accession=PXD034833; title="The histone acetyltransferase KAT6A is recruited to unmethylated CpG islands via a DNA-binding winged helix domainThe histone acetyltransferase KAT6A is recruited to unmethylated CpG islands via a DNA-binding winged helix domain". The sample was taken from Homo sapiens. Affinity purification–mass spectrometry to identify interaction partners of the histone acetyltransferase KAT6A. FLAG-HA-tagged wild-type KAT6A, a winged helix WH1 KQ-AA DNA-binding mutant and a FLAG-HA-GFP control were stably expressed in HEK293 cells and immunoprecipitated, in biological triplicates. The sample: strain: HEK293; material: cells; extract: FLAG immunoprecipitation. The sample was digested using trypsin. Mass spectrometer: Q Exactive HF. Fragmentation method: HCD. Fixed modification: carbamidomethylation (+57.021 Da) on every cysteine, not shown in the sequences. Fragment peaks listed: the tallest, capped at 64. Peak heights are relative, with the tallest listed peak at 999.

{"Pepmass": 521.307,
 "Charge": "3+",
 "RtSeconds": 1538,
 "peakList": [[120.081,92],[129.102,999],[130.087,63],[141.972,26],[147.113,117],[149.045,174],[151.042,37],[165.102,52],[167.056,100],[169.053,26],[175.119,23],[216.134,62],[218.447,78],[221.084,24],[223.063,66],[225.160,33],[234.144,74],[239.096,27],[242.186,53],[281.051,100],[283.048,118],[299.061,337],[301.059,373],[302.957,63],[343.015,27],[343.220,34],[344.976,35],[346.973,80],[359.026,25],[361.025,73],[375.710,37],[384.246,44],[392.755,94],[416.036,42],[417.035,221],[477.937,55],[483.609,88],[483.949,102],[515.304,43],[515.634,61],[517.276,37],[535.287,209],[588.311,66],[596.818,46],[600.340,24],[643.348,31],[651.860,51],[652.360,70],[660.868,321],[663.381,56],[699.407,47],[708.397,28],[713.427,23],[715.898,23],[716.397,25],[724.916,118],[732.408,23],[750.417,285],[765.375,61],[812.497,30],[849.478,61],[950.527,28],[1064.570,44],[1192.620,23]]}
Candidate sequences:
1) LKKQNTVSKGPFSK	99%
Modified residues: none
Elemental formula: C70H120N20O20
Theoretical neutral mass: 1560.8988 Da
Share of listed intensity explained: 55%
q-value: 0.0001
Protein: Histone acetyltransferase KAT6A (KAT6A, Q92794)
Observed mass: 1560.899 Da
Residues whose order the peaks leave open: G10-F12
Assignments: 147.113 -> y1, 234.144 -> y2, 535.287 -> y5, 663.381 -> y6, 750.417 -> y7, 375.710 -> y7^2, 849.478 -> y8, 950.527 -> y9, 1064.570 -> y10, 1192.620 -> y11, 596.818 -> y11^2, 660.868 -> y12^2, 724.916 -> y13^2, 483.609 -> y13^3, 242.186 -> b2, 713.427 -> b6, 812.497 -> b7, 708.397 -> b13^2, 129.102 -> y1-H2O, 130.087 -> y1-NH3, 216.134 -> y2-H2O, 517.276 -> y5-H2O, 732.408 -> y7-H2O, 588.311 -> y11-NH3^2, 651.860 -> y12-H2O^2, 716.397 -> y13-NH3^2, 225.160 -> b2-NH3, 515.304 -> precursor-H2O^3, 515.634 -> precursor-NH3^3, 120.081 -> immonium F, 652.360 -> y12-H2O^2 13C